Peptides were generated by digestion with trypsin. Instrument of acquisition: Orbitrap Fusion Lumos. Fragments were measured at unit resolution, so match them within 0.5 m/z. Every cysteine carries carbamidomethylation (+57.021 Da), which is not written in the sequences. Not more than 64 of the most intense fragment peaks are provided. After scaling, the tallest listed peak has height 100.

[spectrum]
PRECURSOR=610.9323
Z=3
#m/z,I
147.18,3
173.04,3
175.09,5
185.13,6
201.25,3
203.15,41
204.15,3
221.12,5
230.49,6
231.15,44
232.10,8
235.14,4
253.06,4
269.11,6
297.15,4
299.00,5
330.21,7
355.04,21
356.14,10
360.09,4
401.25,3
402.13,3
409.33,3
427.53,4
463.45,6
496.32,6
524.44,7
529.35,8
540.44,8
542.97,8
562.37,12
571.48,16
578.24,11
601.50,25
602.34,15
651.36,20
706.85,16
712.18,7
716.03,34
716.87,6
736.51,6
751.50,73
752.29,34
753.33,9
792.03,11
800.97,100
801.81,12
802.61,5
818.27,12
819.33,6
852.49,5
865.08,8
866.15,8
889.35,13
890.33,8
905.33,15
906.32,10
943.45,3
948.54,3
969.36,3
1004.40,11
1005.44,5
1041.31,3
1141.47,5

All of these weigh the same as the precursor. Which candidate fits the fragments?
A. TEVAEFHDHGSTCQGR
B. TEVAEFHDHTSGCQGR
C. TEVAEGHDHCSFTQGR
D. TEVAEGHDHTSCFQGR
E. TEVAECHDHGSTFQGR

It's E: TEVAECHDHGSTFQGR.

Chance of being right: 99%
What each peak is:
175.09,y1
203.15,a2
231.15,b2
330.21,b3
360.09,y3
401.25,b4
540.44,b9^2
562.37,y10-H2O^2
571.48,y10^2
651.36,y11^2
706.85,y12-H2O^2
716.03,y12^2
736.51,b13^2
751.50,y13^2
800.97,y14^2
865.08,y15^2
889.35,y8
890.33,y8+i
1004.40,y9
1005.44,y9+i
1141.47,y10